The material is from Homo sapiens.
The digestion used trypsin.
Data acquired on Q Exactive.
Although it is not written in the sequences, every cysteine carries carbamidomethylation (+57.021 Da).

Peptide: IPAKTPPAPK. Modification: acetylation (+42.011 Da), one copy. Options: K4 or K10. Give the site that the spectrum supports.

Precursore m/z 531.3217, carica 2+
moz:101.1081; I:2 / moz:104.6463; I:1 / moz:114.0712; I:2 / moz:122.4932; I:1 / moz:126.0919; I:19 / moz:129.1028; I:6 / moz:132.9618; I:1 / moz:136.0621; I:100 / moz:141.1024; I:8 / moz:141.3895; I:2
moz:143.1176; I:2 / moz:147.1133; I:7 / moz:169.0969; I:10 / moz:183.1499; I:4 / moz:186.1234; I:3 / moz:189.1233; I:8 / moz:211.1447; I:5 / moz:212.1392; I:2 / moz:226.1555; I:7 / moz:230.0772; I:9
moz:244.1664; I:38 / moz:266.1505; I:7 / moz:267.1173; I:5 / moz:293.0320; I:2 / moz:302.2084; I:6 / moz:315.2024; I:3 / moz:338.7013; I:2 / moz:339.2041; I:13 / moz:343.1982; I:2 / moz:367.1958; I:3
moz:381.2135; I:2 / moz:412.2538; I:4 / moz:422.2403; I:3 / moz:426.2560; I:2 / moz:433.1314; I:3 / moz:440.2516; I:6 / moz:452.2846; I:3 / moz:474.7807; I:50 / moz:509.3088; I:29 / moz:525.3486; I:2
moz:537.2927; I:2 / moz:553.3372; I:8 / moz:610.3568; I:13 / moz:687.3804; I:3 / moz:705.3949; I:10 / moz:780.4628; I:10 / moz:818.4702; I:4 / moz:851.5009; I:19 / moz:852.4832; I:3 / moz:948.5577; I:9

The assignment to K4 agrees with y2 at 244.1664, y5 at 509.3088 and y6 at 610.3568, while the assignment to K10 does not. The modification is on K4: IPAK(+42.01)TPPAPK.

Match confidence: 90%
Peak assignments: [(101.1081, "immonium K"), (126.0919, "immonium K(ac)-NH3"), (129.1028, "y1-H2O"), (141.1024, "int PA-CO"), (143.1176, "immonium K(ac)"), (147.1133, "y1"), (169.0969, "int PA"), (183.1499, "a2"), (211.1447, "b2"), (226.1555, "y2-H2O"), (244.1664, "y2"), (266.1505, "int PPA"), (315.2024, "y3"), (339.2041, "int PAK(+42.01)"), (343.1982, "int AK(+42.01)T"), (367.1958, "int TPPA"), (412.2538, "y4"), (426.2560, "y8^2"), (440.2516, "int PAK(+42.01)T"), (452.2846, "b4"), (474.7807, "y9^2"), (509.3088, "y5"), (553.3372, "b5"), (610.3568, "y6"), (780.4628, "y7"), (818.4702, "b8"), (851.5009, "y8"), (948.5577, "y9")]